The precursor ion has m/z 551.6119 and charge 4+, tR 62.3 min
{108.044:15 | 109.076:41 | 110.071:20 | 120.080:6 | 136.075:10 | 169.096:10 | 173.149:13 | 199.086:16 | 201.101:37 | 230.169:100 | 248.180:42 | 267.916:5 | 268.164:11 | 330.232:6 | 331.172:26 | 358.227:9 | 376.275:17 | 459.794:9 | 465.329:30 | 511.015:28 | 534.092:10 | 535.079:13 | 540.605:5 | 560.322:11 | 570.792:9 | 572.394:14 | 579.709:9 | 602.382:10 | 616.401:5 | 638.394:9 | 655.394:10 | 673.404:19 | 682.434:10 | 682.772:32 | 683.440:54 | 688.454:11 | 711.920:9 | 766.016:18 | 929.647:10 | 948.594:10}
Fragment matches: y_1 (376.275); y_4 (929.647); y_4^2+ (465.329); y_7^2+ (766.016); y_7^3+ (511.015); b_1 (358.227); b_3 (560.322); b_4 (673.404); b_4-H2O (655.394); a_1 (330.232); internal PFK[TMT6plex] (602.382); F immonium (120.080); whole tag (230.169)
Likeliest peptide: [TMT6plex]-QTTLPFK[TMT6plex]PVK[TMT6plex]K[TMT6plex]
Est. probability: 98%
Molecular formula: C93[13C]16H183N19[15N]4O23 | Error: -4.1 ppm | Share of listed intensity explained: 37% | Bonds covered: 5 of 10 | From protein: DNA topoisomerase 2-alpha (Top2a, Q01320) | Position in protein: 1273-1283 | Taxon: Mus musculus | Observed mass: 2202.418 Da

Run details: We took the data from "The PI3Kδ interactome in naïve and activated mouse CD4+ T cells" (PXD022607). Source species: Mus musculus. Conditions of this sample: material: CD4+ T cell blasts; extract: streptavidin affinity purification; mixed: p110δ-AviTag vs control pull-down, unstimulated vs TCR-stimulated. Protease: trypsin. Recorded with HCD fragmentation (instrument: Q Exactive Plus).